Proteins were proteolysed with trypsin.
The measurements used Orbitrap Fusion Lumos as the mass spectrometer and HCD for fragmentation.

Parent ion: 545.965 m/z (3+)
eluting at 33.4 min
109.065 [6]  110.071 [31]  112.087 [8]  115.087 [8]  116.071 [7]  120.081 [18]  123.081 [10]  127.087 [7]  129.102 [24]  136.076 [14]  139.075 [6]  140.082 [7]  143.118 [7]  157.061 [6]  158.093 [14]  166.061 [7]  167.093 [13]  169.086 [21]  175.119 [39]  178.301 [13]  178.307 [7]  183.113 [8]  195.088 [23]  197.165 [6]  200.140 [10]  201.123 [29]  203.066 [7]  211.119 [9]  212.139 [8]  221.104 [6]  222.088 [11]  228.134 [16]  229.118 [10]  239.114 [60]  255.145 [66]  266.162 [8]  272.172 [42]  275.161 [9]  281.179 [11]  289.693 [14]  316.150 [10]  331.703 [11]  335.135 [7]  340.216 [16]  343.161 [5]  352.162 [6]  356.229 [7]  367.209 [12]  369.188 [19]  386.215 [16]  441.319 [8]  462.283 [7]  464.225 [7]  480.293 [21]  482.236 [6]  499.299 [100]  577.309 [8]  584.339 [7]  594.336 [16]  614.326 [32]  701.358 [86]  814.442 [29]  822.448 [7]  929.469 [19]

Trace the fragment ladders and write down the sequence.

Precursor m/z 545.965, charge 3+, neutral mass 1634.873 Da.

The y series goes from the C-terminus, and its starting value is water plus a proton (19.018):
y1 175.119: +156.101 = R
y2 272.172: +97.053 = P
y3 386.215: +114.043 = N
y4 499.299: +113.084 = L/I
y5 614.326: +115.027 = D
y6 701.358: +87.032 = S
y7 814.442: +113.084 = L/I
y8 929.469: +115.027 = D
Last y ion to whole peptide (MH+): 706.41 = residues not identified by this step

The b ladder begins at 1.007 (a proton) and is read from the N-terminus:
b2 239.114: +238.107 = possibly H + T
b3 367.209: +128.095 = K
b4 480.293: +113.084 = L/I
b5 594.336: +114.043 = N
b7 822.448: +228.112 = possibly D + L/I, or E + V, or M + P

The complement of y 929.469 lies 113.08 from b 594.336: L/I

That gives (238.107 Da)KLNLDLSDLNPR; these steps do not settle the rest. Leu and Ile weigh the same, so both are written L.

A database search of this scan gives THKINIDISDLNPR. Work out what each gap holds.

238.107 Da is TH, whose residues add up to 238.107.
Calculated mass 1634.874 Da; observed 1634.873 Da.

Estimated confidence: 0.99
Assignments: 110.071 = imm H; 112.087 = imm R-NH3; 158.093 = y1-NH3; 175.119 = y1; 183.113 = IS-H2O internal; 200.140 = IN-CO internal; 201.123 = IS internal; 203.066 = SD internal; 211.119 = a2; 221.104 = b2-H2O; 228.134 = IN internal; 229.118 = ID internal; 239.114 = b2; 255.145 = y2-NH3; 266.162 = HK internal; 272.172 = y2; 316.150 = DIS internal; 343.161 = NID internal; 356.229 = KIN internal; 367.209 = b3; 369.188 = y3-NH3; 386.215 = y3; 462.283 = b4-H2O; 480.293 = b4; 499.299 = y4; 577.309 = b5-NH3; 594.336 = b5; 614.326 = y5; 701.358 = y6; 814.442 = y7; 822.448 = b7; 929.469 = y8